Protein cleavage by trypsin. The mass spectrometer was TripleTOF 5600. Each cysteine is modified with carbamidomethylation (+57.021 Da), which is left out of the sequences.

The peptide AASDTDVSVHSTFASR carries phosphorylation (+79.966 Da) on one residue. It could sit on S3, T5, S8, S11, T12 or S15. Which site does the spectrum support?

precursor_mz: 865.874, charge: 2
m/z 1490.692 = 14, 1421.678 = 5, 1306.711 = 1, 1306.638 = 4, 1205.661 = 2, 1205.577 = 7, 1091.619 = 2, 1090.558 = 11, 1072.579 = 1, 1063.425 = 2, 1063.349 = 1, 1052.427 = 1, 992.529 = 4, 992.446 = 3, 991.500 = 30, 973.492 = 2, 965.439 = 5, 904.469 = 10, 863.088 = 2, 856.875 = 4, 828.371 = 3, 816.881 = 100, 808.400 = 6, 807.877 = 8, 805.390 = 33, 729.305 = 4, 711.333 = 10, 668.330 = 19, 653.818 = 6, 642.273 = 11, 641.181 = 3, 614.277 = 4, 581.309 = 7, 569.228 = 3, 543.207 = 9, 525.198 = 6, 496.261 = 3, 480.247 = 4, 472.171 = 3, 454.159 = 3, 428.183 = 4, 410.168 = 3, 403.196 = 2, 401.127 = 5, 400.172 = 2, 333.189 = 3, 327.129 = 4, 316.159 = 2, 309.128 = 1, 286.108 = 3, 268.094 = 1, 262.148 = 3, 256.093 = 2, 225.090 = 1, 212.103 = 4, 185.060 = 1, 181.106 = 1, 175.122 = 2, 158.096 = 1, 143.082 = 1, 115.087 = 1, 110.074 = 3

site: S3 | peptide: AAS[+79.9663]DTDVSVHSTFASR. For y12 2+ at 653.818, y13 2+ at 711.333 and y13 at 1421.678, S3 gives a match and placement on T5 gives none. What is seen for y13 2+ at 711.333, y9 at 991.500 and y10 at 1090.558 fits S3 and does not fit S8. Putting the modification on S3 matches y6 at 668.330, y7 at 805.390 and y9 at 991.500; putting it on S11 does not.

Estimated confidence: secure
Assignments: 816.881: precursor-H3PO4 2+ | 805.390: y7 | 991.500: y9 | 668.330: y6 | 1490.692: y14-H3PO4 | 642.273: b7-H3PO4 | 1090.558: y10 | 904.469: y8 | 711.333: y13 2+ | 543.207: b6-H3PO4 | 581.309: y5 | 1205.577: y11 | 653.818: y12 2+ | 1421.678: y13 | 965.439: b10-H3PO4 | 856.875: precursor-H2O 2+ | 212.103: b3-H3PO4 | 428.183: b5-H3PO4 | 729.305: b8-H3PO4 | 327.129: b4-H3PO4 | 1306.638: y12 | 110.074: immonium H | 333.189: y3 | 828.371: b9-H3PO4 | 641.181: b6 | 496.261: y9 2+ | 262.148: y2 | 1063.425: b10 | 316.159: y3-NH3 | 973.492: y9-H2O | 175.122: y1 | 115.087: a2 | 143.082: b2